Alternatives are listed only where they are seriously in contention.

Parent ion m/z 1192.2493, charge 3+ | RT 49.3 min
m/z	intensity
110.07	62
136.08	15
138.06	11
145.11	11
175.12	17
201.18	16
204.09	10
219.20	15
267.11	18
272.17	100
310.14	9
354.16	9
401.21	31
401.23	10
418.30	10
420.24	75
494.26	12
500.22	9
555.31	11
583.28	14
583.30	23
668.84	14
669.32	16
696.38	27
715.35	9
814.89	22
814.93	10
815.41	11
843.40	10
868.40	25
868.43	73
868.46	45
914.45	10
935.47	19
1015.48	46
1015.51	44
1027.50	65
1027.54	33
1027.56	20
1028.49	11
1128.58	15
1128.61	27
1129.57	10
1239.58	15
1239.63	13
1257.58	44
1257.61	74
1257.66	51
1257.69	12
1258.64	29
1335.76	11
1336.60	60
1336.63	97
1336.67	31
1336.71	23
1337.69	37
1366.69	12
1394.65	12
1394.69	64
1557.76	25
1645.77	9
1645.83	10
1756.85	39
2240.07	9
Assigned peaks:
ion	m/z
imm H	110.07
imm Y	136.08
y1	175.12
int EH	267.11
y2	272.17
int PPD	310.14
y3	401.21
b1	420.24
int PPDLA	494.26
a2	555.31
b2	583.30
y12^2	668.84
b3	696.38
y6	715.35
b11^2	814.89
y7	843.40
b5	868.43
y8	914.45
b13^2	935.47
b6	1015.51
y9	1027.50
b7	1128.58
y11	1239.58
b8-18	1239.63
b8	1257.61
y12	1336.63
b22^2	1366.69
b9	1394.69
b10	1557.76
b12	1756.85
Leading candidate: [iTRAQ8plex]-DYLGDFIEHYAQLGPSQPPDLAQAQDEPR, probability 99%
Modified residues: an iTRAQ 8-plex tag on the N-terminus; Calculated monoisotopic mass: 3573.7319 Da; Precursor mass error: -1.6 ppm; Bonds covered: 21 of 28; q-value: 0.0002; Protein's organism: Felis catus

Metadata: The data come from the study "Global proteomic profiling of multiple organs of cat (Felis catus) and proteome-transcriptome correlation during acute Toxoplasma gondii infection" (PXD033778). This one is from Felis catus. The sample: time: 7 days post-infection. Proteins were digested with trypsin. The experiment used TripleTOF 5600 as its mass spectrometer.